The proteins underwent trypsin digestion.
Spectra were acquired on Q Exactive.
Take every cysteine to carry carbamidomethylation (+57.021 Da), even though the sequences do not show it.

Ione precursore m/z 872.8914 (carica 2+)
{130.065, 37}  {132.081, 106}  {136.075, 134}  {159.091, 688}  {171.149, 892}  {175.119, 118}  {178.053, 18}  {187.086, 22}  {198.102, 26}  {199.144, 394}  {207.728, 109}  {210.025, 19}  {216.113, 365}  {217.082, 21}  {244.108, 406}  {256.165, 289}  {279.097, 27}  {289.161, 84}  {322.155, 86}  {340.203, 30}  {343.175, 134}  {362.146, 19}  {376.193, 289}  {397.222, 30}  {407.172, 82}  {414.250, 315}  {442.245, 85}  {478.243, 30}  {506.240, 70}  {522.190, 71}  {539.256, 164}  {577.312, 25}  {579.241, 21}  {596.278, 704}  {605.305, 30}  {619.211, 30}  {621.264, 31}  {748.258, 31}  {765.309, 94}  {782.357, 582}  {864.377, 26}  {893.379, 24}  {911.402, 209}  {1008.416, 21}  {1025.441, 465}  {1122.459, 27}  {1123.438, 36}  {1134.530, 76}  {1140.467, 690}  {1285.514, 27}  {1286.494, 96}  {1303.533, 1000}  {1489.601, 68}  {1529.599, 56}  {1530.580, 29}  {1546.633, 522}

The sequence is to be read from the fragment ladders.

The precursor is at m/z 872.8914, its charge is 2+, and its neutral mass is 1743.768 Da.

y-ion ladder, read starting at the C-terminus, from H2O plus a proton (19.018):
y1 175.119: +156.101 = R
y2 289.161: +114.042 = N
y3 376.193: +87.032 = S
y4 539.256: +163.063 = Y
y5 596.278: +57.022 = G
y6 782.357: +186.079 = W
y7 911.402: +129.045 = E
y8 1025.441: +114.039 = N
y9 1140.467: +115.026 = D
y10 1303.533: +163.066 = Y
y11 1489.601: +186.068 = W
y12 1546.633: +57.032 = G
From: last y ion; to: whole peptide (MH+); difference: 198.14 = perhaps V + V

Stepping through the b ions from the N-terminus, beginning from a proton (1.007):
b2 199.144: +198.137 = perhaps V + V
b3 256.165: +57.021 = G
b4 442.245: +186.080 = W
b5 605.305: +163.060 = Y

Result: (198.137 Da)GWYDNEWGYSNR, incomplete where a mass is shown.

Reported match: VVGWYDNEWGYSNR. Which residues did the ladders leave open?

198.137 = VV (calculated 198.137)
Its calculated mass is 1743.764 Da, and the precursor gives 1743.768.

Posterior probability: 99%
Annotation: y(10) at 1303.533, a(2) at 171.149, y(5) at 596.278, y(9) at 1140.467, Imm-W at 159.091, y(6) at 782.357, y(12) at 1546.633, y(8) at 1025.441, int(GW) at 244.108, b(2) at 199.144, int(GW-CO) at 216.113, a(4) at 414.250, b(3) at 256.165, y(3) at 376.193, y(7) at 911.402, y(4) at 539.256, int(VGW) at 343.175, Imm-Y at 136.075, y(1) at 175.119, y(10)-NH3 at 1286.494, y(12)-NH3²⁺ at 765.309, b(4) at 442.245, y(2) at 289.161, int(GWY) at 407.172, int(VGWY) at 506.240, y(11) at 1489.601, y(12)-NH3 at 1529.599, y(9)-NH3 at 1123.438, b(5) at 605.305, int(YD) at 279.097, y(9)-H2O at 1122.459, y(10)-H2O at 1285.514, prec-NH3²⁺ at 864.377, a(5) at 577.312, y(8)-NH3 at 1008.416